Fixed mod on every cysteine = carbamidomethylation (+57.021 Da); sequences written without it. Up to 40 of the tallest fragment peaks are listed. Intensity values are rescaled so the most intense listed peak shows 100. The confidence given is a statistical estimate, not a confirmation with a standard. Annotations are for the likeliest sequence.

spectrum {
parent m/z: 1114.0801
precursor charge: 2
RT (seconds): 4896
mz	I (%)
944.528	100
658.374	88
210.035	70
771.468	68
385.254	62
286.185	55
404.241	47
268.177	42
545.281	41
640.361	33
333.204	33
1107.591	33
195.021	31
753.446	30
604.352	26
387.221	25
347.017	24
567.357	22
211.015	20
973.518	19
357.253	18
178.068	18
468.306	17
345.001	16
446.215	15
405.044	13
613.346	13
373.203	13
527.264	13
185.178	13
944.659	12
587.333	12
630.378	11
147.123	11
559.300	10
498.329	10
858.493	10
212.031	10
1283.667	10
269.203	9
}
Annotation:
* 333.20 = y2 +WK
* 404.24 = y3 +A
* 604.35 = y5 +TV
* 944.53 = y9
* 1107.59 = y10 +Y
* 286.19 = b3 +ATL
* 385.25 = b4 +V
* 545.28 = b5 +C
* 658.37 = b6 +L
* 771.47 = b7 +I
* 858.49 = b8 +S
* 973.52 = b9 +D
* 1283.67 = b11 +FY
* 387.22 = y3-NH3
* 587.33 = y5-NH3
* 268.18 = b3-H2O
* 527.26 = b5-H2O
* 640.36 = b6-H2O
* 753.45 = b7-H2O
* 357.25 = a4
* 630.38 = a6
* 373.20 = int LVC
Possible identities:
#1 ATLVCLISDFYPSGVTVAWK | strong
Modifications: only the fixed ones
Bond coverage: 12 of 19

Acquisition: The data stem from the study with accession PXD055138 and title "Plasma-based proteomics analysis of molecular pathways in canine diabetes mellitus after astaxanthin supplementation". Species of origin: Canis lupus familiaris. Label-free plasma proteomics examined how diabetes mellitus alters the canine plasma proteome and whether 90 days of daily oral astaxanthin supplementation, given alongside standard treatment, shifts it. Diabetic dogs were sampled before (day 0) and after (day 90) supplementation, and clinically healthy dogs were sampled once as controls. Plasma samples were pooled within each group before analysis. Sample details: material: blood plasma (pooled within group); health: diabetes mellitus; time: day 0; method: nano-LC C18, positive mode, Q-TOF compact, label-free. Peptides were produced with trypsin as the protease.